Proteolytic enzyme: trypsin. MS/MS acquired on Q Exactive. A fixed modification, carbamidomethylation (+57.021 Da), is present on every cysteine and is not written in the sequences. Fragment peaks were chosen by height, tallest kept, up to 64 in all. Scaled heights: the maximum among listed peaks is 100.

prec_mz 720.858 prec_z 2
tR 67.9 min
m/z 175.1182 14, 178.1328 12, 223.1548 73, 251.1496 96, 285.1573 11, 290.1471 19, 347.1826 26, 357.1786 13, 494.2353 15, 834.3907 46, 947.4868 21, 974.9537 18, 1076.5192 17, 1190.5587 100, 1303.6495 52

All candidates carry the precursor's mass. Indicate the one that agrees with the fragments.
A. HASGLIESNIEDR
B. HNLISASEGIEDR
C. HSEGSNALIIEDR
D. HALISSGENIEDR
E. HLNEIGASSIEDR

Best fit: E

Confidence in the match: 99%
Peak labels: {"y1": 175.1182, "y2": 290.1471, "y8": 834.3907, "y9": 947.4868, "y10": 1076.5192, "y11": 1190.5587, "y12": 1303.6495, "b2": 251.1496, "b4": 494.2353, "b3-H2O": 347.1826, "a2": 223.1548, "LNE internal": 357.1786}